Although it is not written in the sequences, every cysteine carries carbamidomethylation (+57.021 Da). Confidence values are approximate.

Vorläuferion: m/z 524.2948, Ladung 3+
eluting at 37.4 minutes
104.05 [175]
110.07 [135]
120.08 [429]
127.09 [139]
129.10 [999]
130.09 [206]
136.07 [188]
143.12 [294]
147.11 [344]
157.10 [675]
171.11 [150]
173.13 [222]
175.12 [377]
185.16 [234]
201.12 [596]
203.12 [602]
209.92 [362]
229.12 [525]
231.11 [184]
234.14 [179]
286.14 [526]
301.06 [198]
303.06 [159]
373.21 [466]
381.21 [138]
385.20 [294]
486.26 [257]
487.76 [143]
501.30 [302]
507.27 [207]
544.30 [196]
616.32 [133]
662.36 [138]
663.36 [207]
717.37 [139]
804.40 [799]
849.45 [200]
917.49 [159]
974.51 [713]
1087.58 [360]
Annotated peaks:
* 147.11 = y1
* 373.21 = y3
* 501.30 = y4
* 616.32 = y5
* 717.37 = y6
* 804.40 = y7
* 917.49 = y8
* 974.51 = y9
* 487.76 = y9 2+
* 1087.58 = y10
* 544.30 = y10 2+
* 157.10 = b2
* 385.20 = b4
* 130.09 = y1-NH3
* 129.10 = a2
* 143.12 = int LG-CO
* 171.11 = int LG
* 173.13 = int IS-CO
* 201.12 = int IS
* 229.12 = int VE
* 286.14 = int GVE
What it could be:
1. VGVEVLGISTDKPEK (98%)
PTMs: none
Chemical formula: C69H119N17O24
Measured neutral mass: 1569.863 Da

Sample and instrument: The proteins underwent trypsin digestion. The instrument was Q Exactive HF-X.